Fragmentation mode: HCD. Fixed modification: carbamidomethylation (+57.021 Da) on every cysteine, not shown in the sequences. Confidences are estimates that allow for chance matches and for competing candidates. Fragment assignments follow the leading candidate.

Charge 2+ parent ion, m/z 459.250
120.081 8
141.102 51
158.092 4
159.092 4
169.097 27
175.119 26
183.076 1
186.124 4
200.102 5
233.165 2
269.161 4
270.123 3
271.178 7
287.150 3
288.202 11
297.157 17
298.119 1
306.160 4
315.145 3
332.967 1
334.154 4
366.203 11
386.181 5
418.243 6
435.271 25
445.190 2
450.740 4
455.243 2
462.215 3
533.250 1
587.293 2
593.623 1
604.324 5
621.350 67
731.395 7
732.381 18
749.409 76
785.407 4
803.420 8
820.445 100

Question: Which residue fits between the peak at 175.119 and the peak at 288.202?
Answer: Subtraction gives 113.083, which matches the residue mass of leucine or isoleucine (L/I) (113.084).

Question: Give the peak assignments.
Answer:
ion	m/z
y1+	175.119
y2+	288.202
y3+	435.271
y4+	621.350
y5+	749.409
y6+	820.445
b2+	169.097
b3+	297.157
y1-NH3+	158.092
y2-NH3+	271.178
y3-NH3+	418.243
y4-NH3+	604.324
y5-NH3+	732.381
y6-NH3+	803.420
a2+	141.102
a3+	269.161
parent-NH3++	450.740
int. AQ	200.102
int. QW-CO	287.150
int. WF-CO	306.160
int. QW	315.145
int. WF	334.154
int. AQW	386.181
int. QWF	462.215
int. AQWF	533.250
F immonium	120.081
W immonium	159.092

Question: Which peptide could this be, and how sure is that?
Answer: PAQWFLR
Match probability: 90%

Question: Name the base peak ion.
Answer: m/z 820.445: y6+, the last 6 residues (AQWFLR), charge 1+.

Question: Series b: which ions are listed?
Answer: b2 and b3.

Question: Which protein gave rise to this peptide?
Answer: Sphingosine 1-phosphate receptor 1 (S1PR1, P21453), residues 114 to 120; it is shared, with other genes numbering 1.

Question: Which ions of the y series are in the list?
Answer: y1, y2, y3, y4, y5 and y6.